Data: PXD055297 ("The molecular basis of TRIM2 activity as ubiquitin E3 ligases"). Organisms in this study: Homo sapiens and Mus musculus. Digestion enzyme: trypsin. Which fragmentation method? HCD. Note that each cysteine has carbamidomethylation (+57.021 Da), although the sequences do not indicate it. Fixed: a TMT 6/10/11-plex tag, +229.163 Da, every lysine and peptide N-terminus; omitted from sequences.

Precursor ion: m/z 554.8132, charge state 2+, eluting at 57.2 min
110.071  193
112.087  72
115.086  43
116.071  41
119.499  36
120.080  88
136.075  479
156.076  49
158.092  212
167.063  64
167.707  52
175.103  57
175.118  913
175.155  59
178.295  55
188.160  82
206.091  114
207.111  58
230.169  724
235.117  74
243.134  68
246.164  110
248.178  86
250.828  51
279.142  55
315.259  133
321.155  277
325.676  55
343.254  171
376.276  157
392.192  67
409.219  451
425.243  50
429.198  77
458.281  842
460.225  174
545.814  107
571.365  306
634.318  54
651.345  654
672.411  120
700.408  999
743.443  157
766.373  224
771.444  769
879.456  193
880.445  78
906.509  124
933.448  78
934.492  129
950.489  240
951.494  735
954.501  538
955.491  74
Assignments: y1 +R at 175.12; y3 +AY at 409.22; y5 +LE at 651.35; y6 +D at 766.37; b1 +L at 343.25; b2 +D at 458.28; b3 +L at 571.37; b4 +E at 700.41; b5 +A at 771.44; y1-NH3 at 158.09; y2-NH3 at 321.16; y3-NH3 at 392.19; y5-NH3 at 634.32; a1 at 315.26; a4 at 672.41; internal LE at 243.13; internal DLEA at 429.20; Imm-R-NH3 at 112.09; Imm-Y at 136.08; intact tag at 230.17
Likeliest peptide: LDLEAYR
Probability: 95%
Modifications: only the fixed ones
Elemental formula: C47[13C]4H82N11[15N]O15
Calculated mass: 1107.6127 Da
Mass error: -0.8 ppm
Cleavages seen: 6 of 6
Taxon: Mus musculus
Order not shown by the fragments: none